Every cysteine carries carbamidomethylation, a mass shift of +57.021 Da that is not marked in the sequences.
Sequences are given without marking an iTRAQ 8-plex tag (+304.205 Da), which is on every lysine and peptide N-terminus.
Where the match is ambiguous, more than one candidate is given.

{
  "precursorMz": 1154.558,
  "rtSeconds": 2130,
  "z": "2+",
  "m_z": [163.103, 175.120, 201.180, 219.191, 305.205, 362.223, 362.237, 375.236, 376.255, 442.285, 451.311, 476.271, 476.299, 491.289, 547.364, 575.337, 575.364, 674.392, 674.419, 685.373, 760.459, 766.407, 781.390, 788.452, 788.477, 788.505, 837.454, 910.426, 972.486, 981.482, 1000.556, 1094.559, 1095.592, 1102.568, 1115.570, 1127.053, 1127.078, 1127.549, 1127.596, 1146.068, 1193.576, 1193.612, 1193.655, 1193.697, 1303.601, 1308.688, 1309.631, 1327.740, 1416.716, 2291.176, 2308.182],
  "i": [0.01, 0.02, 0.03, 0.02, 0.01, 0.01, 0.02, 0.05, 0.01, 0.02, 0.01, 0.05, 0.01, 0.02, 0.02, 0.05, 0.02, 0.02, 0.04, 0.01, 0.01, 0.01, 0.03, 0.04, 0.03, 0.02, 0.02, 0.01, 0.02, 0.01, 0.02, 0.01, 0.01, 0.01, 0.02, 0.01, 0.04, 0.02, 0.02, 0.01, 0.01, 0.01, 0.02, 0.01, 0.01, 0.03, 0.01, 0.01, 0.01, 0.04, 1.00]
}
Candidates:
1. GNVVNPDDVIAEYGADSLR (0.99)
Modifications: only the fixed ones | Chemical formula: C92[13C]7H158N27[15N]O35 | Monoisotopic mass: 2307.1650 Da | Matched intensity: 71% | Bonds covered: 13 of 18 | Observed mass: 2307.101 Da
Ion assignments:
2308.182,prec
575.337,b3
476.271,b2
375.236,y3
788.452,b5
674.419,b4
781.390,y7
1115.570,b8
1000.556,b7
547.364,a3
175.120,y1
362.237,b1
1094.559,y10
1193.612,y11
1327.740,b10
910.426,y8
1146.068,prec-17^2
981.482,y9

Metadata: Organism of origin: Arachis hypogaea. Recorded for this sample: run type: fraction series; material: shell; extract: high-pH reversed-phase peptide fraction; itraq channels: mixed treatment conditions. The digestion used trypsin. Mass spectrometer used: TripleTOF 5600.